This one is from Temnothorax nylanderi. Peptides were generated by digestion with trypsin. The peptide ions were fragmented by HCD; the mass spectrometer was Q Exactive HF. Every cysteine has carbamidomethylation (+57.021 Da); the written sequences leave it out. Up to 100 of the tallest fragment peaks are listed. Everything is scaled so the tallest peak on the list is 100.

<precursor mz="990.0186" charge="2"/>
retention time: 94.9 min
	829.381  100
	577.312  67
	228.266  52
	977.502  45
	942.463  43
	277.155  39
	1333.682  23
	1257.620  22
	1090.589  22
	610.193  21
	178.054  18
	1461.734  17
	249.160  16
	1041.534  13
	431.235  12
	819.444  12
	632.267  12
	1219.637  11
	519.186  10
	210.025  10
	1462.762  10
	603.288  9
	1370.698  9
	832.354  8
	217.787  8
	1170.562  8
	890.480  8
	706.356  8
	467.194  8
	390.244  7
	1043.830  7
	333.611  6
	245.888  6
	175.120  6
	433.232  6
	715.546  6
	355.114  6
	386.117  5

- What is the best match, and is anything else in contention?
  LYLQQNEISALEPGTFR (prob. 0.99)

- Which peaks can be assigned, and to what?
  m/z 175.120: y1
m/z 249.160: a2
m/z 277.155: b2
m/z 390.244: b3
m/z 577.312: y5
m/z 706.356: y6
m/z 819.444: y7
m/z 890.480: y8
m/z 977.502: y9
m/z 1090.589: y10
m/z 1219.637: y11
m/z 1333.682: y12
m/z 1461.734: y13

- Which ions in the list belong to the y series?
  y1, y5, y6, y7, y8, y9, y10, y11, y12 and y13.